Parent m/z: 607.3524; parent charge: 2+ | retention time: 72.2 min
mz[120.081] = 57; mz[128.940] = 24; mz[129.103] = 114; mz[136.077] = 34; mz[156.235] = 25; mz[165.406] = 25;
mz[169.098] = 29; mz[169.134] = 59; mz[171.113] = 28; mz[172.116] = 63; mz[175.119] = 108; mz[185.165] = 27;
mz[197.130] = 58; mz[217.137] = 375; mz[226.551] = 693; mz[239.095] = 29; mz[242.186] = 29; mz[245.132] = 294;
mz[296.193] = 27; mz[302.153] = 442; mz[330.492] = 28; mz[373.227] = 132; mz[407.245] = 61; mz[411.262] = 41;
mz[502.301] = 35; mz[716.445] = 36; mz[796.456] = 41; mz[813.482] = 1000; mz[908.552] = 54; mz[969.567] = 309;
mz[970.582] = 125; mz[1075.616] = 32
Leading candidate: MLGVPTLVVER, probability 99%
Modifications: none
Calculated mass: 1212.6900 Da
Matched intensity: 64%
Measured neutral mass: 1212.690 Da
Order not fixed by the main ion series: M1-L2, P5-L7, V8-E10
Labelled peaks:
mz[120.081] = 57 (none); mz[128.940] = 24 (none); mz[129.103] = 114 (none); mz[136.077] = 34 (none); mz[156.235] = 25 (none); mz[165.406] = 25 (none);
mz[169.098] = 29 (none); mz[169.134] = 59 (internal-VP-CO); mz[171.113] = 28 (internal-LG); mz[172.116] = 63 (none); mz[175.119] = 108 (y1); mz[185.165] = 27 (none);
mz[197.130] = 58 (internal-VP); mz[217.137] = 375 (a2); mz[226.551] = 693 (none); mz[239.095] = 29 (none); mz[242.186] = 29 (none); mz[245.132] = 294 (b2);
mz[296.193] = 27 (none); mz[302.153] = 442 (b3); mz[330.492] = 28 (none); mz[373.227] = 132 (none); mz[407.245] = 61 (y7(2+)); mz[411.262] = 41 (internal-VPTL);
mz[502.301] = 35 (y4); mz[716.445] = 36 (none); mz[796.456] = 41 (y7-NH3); mz[813.482] = 1000 (y7); mz[908.552] = 54 (none); mz[969.567] = 309 (y9);
mz[970.582] = 125 (none); mz[1075.616] = 32 (none)

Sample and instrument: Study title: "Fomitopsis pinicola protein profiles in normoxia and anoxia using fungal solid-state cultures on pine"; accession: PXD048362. The biological material was derived from Fomitopsis pinicola. Proteins were proteolysed with trypsin. Acquisition was done on Orbitrap Exploris 480.